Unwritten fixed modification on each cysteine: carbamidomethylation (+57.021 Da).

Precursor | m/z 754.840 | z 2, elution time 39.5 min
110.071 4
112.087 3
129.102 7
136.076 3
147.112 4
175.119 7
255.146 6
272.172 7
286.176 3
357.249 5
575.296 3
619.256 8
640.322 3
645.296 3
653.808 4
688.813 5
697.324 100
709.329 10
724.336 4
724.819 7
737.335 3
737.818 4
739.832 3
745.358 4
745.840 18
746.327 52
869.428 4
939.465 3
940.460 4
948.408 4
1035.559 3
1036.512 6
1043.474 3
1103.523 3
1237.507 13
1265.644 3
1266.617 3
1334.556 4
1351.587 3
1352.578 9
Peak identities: no ion series assigned
Proposed peptide: no reliable match
Observed mass: 1507.665 Da

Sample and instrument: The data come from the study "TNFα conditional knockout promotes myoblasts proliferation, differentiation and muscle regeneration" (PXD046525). Origin (species): Mus musculus. Sample conditions: material: primary myoblasts; genotype: floxed control (Tnf flox); time: 2 days differentiation; extract: nuclear protein fraction. Proteins were subjected to digestion with trypsin. MS instrument: Orbitrap Exploris 480 | fragmentation: HCD.